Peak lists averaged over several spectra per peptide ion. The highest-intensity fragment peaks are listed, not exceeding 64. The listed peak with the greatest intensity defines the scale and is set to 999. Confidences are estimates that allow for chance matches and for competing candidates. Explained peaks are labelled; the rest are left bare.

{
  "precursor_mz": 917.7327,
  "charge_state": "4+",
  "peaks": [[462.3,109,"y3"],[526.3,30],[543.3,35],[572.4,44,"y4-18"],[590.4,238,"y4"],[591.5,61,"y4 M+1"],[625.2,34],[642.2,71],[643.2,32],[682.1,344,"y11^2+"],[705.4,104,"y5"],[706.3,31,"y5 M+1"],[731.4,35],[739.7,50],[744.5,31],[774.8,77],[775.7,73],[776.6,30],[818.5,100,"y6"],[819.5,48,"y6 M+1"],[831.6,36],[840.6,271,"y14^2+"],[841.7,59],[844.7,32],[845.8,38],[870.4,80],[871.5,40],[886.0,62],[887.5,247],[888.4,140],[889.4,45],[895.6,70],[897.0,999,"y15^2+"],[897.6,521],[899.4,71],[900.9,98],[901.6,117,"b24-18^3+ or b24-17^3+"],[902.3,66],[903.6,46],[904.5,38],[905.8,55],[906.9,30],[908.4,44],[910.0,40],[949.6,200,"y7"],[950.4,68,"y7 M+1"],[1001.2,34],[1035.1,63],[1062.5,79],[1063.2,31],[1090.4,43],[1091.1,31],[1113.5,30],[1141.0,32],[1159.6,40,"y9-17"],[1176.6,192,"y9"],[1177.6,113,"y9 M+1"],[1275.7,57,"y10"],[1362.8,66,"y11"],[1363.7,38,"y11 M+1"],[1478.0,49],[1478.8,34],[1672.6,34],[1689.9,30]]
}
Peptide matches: {"M[Oxidation]LTPAFHYGILKPYVKIMADSVNIMLDKWEK": 0.85, "MLTPAFHYGILKPYVKIM[Oxidation]ADSVNIMLDKWEK": 0.15}
The site of the modification is ambiguous.
Modifications: oxidation on M1
Chemical formula: C171H267N39O44S3
Calculated mass: 3666.9016 Da
From protein: Cytochrome P450 4A14 (Cyp4a14, P20817)
Location: 142-172
Species: Rattus norvegicus

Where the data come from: organism=Rattus norvegicus. The spectra were recorded with CID fragmentation. MS2 resolution: low (0.5 m/z tolerance).